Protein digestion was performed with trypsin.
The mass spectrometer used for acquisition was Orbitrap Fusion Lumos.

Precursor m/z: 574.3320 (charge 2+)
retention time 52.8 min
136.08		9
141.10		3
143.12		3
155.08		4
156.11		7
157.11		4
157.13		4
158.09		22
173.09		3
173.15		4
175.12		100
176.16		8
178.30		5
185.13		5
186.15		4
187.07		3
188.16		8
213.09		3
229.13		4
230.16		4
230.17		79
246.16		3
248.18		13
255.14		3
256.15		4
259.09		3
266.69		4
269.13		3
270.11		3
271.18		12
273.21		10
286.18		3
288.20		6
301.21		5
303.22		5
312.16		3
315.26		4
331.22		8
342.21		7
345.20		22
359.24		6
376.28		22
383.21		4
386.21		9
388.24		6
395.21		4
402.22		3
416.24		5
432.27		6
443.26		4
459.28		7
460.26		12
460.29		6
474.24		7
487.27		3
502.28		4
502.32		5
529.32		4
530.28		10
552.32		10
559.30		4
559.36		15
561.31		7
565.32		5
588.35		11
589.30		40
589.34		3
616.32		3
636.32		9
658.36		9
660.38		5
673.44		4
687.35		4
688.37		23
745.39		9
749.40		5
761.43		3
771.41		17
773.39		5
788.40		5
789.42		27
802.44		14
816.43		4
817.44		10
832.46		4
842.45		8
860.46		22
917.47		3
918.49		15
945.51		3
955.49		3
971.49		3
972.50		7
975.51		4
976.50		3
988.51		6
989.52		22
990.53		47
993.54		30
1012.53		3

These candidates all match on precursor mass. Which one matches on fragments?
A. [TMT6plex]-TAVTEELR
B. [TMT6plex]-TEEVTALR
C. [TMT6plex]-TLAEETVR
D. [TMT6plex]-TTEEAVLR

[TMT6plex]-TEEVTALR (B).

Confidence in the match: near certain, 99%
Labelled peaks:
y1-H2O	157.11
y1-NH3	158.09
y1	175.12
whole tag	230.17
y2-NH3	271.18
int(TAL)	286.18
y2	288.20
a1	303.22
b1	331.22
y3-NH3	342.21
y3	359.24
a2	432.27
y4-NH3	443.26
b2	460.26
y4	460.29
y5	559.36
a3	561.31
precursor-H2O^2	565.32
b3	589.30
a4	660.38
b4	688.37
a5	761.43
b5-H2O	771.41
b5	789.42
y7	817.44
a6	832.46
b6-H2O	842.45
b6	860.46